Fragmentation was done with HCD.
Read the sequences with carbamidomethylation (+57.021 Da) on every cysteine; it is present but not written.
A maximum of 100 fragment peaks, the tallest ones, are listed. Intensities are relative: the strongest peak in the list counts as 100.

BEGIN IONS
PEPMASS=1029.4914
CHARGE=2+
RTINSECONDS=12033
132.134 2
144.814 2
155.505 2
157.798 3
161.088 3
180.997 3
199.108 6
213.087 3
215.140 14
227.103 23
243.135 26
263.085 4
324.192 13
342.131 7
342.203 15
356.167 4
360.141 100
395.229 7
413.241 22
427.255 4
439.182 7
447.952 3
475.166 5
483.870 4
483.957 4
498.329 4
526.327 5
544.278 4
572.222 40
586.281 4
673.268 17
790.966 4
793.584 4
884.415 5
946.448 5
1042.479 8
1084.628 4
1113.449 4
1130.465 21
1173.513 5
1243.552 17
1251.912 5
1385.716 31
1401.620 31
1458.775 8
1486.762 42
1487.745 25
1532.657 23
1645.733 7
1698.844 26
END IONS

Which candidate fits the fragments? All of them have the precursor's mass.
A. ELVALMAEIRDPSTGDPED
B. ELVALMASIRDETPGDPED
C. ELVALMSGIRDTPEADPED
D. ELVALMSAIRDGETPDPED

Result: D, ELVALMSAIRDGETPDPED. Counting the matched b and y ions gives 11 for A, 14 for B, 11 for C and 18 for D.

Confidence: 0.99
Ions assigned: y_3+ (360.14); b_14+ (1486.76); y_5+ (572.22); b_13+ (1385.72); y_13+ (1401.62); b_16+ (1698.84); b_2+ (243.14); y_14+ (1532.66); internal-PE (227.10); b_4+ (413.24); y_10+ (1130.47); y_6+ (673.27); y_11+ (1243.55); b_3+ (342.20); a_2+ (215.14); b_3-H2O+ (324.19); a_14+ (1458.78); y_15+ (1645.73); b_4-H2O+ (395.23); y_3-H2O+ (342.13); internal-PDPE (439.18); internal-TP (199.11); b_5+ (526.33); y_4+ (475.17); b_10+ (1084.63); a_5+ (498.33); y_2+ (263.09); internal-PD (213.09)